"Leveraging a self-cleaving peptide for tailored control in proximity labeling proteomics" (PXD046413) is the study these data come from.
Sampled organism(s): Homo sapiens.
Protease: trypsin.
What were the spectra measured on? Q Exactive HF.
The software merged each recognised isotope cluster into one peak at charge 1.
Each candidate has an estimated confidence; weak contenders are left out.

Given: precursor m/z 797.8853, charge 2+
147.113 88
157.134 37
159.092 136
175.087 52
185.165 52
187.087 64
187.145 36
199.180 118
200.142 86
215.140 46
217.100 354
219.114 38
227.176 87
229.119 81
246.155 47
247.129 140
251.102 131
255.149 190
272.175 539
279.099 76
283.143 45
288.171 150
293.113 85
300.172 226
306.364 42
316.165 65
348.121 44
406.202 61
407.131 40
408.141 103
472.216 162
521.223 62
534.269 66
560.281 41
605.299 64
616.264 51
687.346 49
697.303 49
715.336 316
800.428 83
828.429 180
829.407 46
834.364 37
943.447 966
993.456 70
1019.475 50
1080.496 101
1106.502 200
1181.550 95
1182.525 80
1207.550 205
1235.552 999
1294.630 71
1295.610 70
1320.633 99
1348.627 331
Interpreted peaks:
247.129  y_2 +ID
472.216  b_4
616.264  b_6 +GS
715.336  b_7 +V
828.429  b_8 +I
943.447  b_9 +D
1106.502  b_10 +Y
1235.552  b_11 +E
1348.627  b_12 +L
229.119  y_2-H2O
406.202  b_8-NH3^2
687.346  a_7
800.428  a_8
1207.550  a_11
1320.633  a_12
199.180  internal-LI-CO
227.176  internal-LI
251.102  internal-DY-CO
279.099  internal-DY
293.113  internal-YE
408.141  internal-DYE
521.223  internal-IDYE
Likeliest peptide: RAEDGSVIDYELID (confidence 99%)
Modified residues: none; Theoretical neutral mass: 1593.7522 Da; Residues whose order the peaks leave open: R1-D4, G5-S6, I13-D14